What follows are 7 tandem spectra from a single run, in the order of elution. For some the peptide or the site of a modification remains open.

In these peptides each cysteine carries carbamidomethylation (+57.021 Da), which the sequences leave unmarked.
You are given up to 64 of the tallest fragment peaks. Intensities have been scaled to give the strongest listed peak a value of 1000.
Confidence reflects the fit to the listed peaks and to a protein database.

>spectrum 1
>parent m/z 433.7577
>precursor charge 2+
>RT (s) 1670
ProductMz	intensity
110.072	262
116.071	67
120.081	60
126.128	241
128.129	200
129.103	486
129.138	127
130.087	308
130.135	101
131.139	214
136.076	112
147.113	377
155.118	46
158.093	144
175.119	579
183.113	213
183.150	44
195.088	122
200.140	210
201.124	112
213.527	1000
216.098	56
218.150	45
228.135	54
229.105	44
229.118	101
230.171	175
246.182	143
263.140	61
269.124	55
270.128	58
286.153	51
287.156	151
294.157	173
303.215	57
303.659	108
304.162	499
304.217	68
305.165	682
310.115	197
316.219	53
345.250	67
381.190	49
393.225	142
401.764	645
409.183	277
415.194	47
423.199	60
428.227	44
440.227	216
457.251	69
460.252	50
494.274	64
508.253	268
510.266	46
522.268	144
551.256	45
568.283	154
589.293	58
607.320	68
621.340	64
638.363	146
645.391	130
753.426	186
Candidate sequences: unknown

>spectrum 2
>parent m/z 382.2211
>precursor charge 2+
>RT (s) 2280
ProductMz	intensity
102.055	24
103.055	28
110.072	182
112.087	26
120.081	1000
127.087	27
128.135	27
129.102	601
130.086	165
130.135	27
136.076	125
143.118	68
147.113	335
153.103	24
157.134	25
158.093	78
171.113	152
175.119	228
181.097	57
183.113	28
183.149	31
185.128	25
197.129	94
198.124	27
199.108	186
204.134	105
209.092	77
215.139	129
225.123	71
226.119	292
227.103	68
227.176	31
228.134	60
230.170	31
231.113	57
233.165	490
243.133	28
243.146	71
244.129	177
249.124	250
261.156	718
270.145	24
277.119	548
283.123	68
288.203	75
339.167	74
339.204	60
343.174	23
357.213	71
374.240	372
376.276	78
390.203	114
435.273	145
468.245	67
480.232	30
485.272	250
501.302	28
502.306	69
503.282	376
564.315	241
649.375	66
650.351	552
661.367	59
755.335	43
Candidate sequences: no reliable match

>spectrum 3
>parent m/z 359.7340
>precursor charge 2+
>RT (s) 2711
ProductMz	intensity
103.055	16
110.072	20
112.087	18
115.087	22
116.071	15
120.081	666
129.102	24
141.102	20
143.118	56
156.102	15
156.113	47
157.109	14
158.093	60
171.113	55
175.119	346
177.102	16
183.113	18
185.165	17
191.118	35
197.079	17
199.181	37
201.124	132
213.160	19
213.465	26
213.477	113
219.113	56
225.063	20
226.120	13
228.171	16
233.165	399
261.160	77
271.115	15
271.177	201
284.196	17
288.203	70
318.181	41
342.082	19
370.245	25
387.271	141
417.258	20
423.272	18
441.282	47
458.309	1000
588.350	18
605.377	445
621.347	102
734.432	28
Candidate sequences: not identified

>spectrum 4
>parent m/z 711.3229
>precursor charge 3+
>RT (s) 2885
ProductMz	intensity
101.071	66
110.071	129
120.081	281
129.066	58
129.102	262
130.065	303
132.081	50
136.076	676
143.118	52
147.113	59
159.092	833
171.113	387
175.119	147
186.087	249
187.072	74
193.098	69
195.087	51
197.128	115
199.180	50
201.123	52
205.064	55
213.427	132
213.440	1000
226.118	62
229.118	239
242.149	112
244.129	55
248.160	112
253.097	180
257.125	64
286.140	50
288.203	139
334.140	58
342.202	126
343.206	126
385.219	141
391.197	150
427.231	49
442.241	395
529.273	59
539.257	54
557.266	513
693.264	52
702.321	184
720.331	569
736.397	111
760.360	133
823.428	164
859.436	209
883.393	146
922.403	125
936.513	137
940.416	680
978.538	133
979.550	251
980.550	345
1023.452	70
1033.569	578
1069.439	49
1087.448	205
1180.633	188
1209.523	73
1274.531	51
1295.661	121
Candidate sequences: no peptide assigned

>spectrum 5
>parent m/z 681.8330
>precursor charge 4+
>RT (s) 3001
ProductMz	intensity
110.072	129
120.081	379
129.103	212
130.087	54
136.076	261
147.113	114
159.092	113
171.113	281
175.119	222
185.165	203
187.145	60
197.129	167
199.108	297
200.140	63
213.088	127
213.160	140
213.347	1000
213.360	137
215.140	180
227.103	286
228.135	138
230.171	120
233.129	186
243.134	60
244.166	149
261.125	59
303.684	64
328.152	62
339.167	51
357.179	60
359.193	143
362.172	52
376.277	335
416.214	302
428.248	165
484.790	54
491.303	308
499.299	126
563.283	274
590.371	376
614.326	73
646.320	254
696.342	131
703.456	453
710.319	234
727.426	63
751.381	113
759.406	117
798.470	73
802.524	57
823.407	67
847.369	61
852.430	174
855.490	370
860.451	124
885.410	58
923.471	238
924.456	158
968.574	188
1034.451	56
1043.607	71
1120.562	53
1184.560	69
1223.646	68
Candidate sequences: no peptide assigned

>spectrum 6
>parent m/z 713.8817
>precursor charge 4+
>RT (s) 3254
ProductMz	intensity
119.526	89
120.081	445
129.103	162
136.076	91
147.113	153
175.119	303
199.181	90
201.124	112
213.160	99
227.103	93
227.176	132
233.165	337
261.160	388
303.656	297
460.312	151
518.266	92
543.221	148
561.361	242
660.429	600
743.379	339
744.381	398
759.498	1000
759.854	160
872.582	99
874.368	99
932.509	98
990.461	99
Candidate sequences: no confident match

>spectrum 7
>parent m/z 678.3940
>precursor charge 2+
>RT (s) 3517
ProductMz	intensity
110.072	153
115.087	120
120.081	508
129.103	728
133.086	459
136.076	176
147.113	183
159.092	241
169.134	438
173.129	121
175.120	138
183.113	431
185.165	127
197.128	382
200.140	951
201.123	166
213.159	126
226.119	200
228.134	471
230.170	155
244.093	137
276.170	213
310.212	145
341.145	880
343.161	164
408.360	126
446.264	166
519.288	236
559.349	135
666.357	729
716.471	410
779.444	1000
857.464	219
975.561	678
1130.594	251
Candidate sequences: unassigned

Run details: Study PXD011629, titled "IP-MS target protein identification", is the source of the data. The sample: material: SDS-PAGE gel band of immunoprecipitate; treatment: immunoprecipitation with monoclonal antibody; extract: antibody pull-down, in-gel digest. Digested with trypsin. The technique used to fragment the peptides was HCD.